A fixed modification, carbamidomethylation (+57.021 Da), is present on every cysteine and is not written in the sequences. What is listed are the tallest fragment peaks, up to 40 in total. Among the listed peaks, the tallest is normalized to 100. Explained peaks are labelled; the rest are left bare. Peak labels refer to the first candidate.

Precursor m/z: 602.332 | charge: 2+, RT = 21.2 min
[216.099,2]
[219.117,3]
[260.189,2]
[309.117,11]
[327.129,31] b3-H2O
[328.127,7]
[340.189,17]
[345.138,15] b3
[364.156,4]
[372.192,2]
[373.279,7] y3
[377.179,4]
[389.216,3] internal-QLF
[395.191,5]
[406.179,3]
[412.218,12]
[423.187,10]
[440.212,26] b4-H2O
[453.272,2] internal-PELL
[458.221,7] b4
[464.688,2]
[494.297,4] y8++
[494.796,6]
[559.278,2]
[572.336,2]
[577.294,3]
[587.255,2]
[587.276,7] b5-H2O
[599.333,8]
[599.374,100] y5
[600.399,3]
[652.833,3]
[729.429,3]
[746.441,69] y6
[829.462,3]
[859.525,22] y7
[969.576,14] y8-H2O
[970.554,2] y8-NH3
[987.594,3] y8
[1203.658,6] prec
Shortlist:
* ESQLFPELLK - 0.99
Modified residues: none; Share of listed intensity explained: 72%; Bond coverage: 5 of 9; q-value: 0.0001; Source protein: Probable DNA-binding protein SNT1 (SNT1, P25357); Protein positions: 896-905; Species: Saccharomyces cerevisiae; Neutral mass: 1202.649 Da; Residues the ladder does not order: E1-S2, P6-E7, L8-K10

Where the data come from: Sample origin: Saccharomyces cerevisiae. The sample: strain: BY4741; material: isolated vacuoles; genotype: vps35 deletion; time: stationary phase. Cleaved with trypsin. The instrument in this experiment was timsTOF Pro.